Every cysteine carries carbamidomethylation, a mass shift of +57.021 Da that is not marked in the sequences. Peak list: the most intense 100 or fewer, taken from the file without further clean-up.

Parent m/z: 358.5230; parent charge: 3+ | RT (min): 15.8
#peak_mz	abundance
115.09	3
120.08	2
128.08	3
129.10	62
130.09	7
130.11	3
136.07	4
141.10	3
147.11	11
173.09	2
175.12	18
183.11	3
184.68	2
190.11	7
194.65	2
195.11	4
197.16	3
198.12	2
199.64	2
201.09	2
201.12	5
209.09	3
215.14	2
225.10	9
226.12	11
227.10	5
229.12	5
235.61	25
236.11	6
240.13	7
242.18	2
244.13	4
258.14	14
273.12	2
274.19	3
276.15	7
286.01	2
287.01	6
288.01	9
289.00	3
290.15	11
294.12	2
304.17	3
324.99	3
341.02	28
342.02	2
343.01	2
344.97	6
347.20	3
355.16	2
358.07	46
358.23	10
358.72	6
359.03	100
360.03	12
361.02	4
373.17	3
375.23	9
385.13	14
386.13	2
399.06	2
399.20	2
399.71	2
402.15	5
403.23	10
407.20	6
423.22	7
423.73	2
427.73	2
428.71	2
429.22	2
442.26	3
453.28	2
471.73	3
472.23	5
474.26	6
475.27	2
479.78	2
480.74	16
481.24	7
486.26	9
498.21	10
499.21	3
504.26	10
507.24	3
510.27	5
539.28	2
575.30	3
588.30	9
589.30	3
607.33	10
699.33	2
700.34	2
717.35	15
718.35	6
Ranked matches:
* LDKENALDR, uncertain, 50%
* LDKENAIDR, uncertain, 50%
The sequence fits with Ile and with Leu.
Observed mass: 1072.547 Da
Peak labels (first sequence):
mz,ion
175.12,y1
290.15,y2
403.23,y3
474.26,y4
588.30,y5
717.35,y6
423.22,y7^2
480.74,y8^2
229.12,b2
486.26,b4
273.12,y2-NH3
471.73,y8-H2O^2
472.23,y8-NH3^2
201.12,a2
355.16,int DKE-H2O
373.17,int DKE
423.73,y7^2 M+1
475.27,y4 M+1
481.24,y8^2 M+1
589.30,y5 M+1

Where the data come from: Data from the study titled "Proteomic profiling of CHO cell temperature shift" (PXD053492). The biological source of the sample is Cricetulus griseus. Experimental condition: strain: CHO-K1 (monoclonal antibody producing); material: cells; medium: SFM-II; treatment: 37 °C (no shift). Proteolytic enzyme: trypsin. Fragment spectra were generated by HCD and measured on Orbitrap Eclipse.